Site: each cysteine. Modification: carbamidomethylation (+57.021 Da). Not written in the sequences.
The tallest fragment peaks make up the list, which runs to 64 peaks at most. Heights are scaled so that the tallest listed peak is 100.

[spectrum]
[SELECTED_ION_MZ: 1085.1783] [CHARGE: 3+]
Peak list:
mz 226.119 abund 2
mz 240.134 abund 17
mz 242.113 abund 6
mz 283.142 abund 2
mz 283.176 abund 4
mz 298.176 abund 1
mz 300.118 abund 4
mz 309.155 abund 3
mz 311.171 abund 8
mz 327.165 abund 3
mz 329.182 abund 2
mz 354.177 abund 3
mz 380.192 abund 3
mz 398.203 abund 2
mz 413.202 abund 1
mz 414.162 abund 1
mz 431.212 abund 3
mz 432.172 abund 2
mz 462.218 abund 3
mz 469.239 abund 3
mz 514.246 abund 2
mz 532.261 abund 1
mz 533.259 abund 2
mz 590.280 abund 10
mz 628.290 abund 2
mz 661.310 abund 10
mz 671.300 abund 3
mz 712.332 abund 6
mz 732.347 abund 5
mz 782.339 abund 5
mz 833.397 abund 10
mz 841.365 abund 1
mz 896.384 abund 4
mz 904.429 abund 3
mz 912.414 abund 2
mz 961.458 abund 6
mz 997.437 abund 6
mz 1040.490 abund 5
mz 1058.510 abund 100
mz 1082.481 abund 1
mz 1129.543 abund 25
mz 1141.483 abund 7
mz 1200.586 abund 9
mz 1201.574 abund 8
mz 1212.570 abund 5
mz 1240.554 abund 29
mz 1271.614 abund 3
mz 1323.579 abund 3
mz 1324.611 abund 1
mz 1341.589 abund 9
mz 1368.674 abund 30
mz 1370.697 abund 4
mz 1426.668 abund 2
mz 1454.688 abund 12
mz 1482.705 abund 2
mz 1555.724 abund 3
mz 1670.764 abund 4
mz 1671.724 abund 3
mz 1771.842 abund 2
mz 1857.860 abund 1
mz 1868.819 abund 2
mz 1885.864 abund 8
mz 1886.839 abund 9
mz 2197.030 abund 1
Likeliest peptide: [+42.0106]-AQPGRDDNTSGVTLTDTNPAAAPGATAAGADEAK
How sure: near certain
Mods: acetylation on the N-terminus; Chemical formula: C132H213N41O55; Explained intensity: 85%; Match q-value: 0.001; Organism: Verticillium dahliae; Measured neutral mass: 3252.513 Da; Stretches of unproven order: A1-Q2, P3-D7, S10-G11, D31-K34
Interpreted peaks:
1058.51: y_12
1368.67: y_16
1240.55: b_12
1129.54: y_13
240.13: PAA internal
1454.69: b_14
590.28: y_6
661.31: y_7
833.40: y_9
1200.59: y_14
1341.59: b_13
311.17: a_3
1885.86: b_18
1141.48: b_11
242.11: b_2
997.44: b_9
961.46: y_11
782.34: b_7
732.35: y_8
1040.49: y_12-H2O
896.38: b_8
1670.76: b_16
1323.58: b_13-H2O
469.24: PGATAA internal
431.21: TLTD internal
354.18: NPAA internal
1555.72: b_15
671.30: b_13^2
462.22: y_4
904.43: y_10
327.17: PGAT internal
1271.61: y_15
1482.71: y_17
398.20: PGATA internal
432.17: TDTN internal
226.12: QP internal
329.18: y_3-H2O
533.26: y_5
283.14: QPG internal
1868.82: b_18-NH3
1857.86: a_18

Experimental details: Species sampled: Verticillium dahliae JR2. Experimental condition: strain: JR2; material: mycelium; medium: potato dextrose medium; time: 5 days growth; extract: GFP-Trap pull-down eluate. Proteins were digested with trypsin. Note that the instrument was Q Exactive HF. The software merged each recognised isotope cluster into one peak at charge 1.